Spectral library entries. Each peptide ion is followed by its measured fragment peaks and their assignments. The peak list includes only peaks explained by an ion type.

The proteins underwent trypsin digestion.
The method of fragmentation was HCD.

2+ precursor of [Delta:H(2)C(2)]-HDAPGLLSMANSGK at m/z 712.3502
104.0531 16 imm. M
110.0716 43 imm. H
129.1024 61 y1-H2O
130.0865 23 y1-NH3
136.0867 81 a1
147.1127 52 y1
164.0819 100 b1
204.1344 46 y2
291.1665 47 y3
350.1456 45 b3
405.2099 31 y4
476.2456 31 y5
589.3066 25 a6
607.2889 15 y6
617.3033 40 b6
694.3212 39 y7
703.3471 24 p-H2O²⁺
703.8387 21 p-NH3²⁺
730.3890 33 b7
799.4047 19 b8-H2O
807.4046 28 y8
817.4256 16 b8
1019.4877 15 b10
1074.5631 22 y11
1260.6311 17 y13
Probability: 0.85